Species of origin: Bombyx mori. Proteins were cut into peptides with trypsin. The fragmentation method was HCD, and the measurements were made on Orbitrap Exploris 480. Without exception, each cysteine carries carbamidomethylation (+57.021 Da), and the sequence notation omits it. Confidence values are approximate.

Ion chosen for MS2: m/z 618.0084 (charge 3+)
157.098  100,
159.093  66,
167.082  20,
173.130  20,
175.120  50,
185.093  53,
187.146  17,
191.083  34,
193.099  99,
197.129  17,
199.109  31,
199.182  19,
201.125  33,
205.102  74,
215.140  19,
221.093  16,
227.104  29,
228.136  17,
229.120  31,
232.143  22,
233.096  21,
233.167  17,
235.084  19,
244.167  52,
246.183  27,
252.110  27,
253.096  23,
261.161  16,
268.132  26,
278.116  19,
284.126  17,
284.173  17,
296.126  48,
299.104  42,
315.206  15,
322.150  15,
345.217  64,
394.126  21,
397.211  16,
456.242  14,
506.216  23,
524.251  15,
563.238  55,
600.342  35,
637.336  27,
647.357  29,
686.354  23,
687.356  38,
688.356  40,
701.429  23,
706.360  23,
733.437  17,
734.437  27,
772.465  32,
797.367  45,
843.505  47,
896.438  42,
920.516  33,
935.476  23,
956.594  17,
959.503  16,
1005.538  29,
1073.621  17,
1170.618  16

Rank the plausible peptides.
SLHDALCVLAATVKEPK
Est. probability: 99%

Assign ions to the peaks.
173.130 [a2] | 201.125 [b2] | 244.167 [y2] | 524.251 [b5] | 637.336 [b6] | 701.429 [y6] | 772.465 [y7] | 797.367 [b7] | 843.505 [y8] | 896.438 [b8] | 956.594 [y9]

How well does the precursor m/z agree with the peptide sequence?
The error is +5.9 ppm, given a calculated m/z of 618.0047.

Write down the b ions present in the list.
b2, b5, b6, b7 and b8.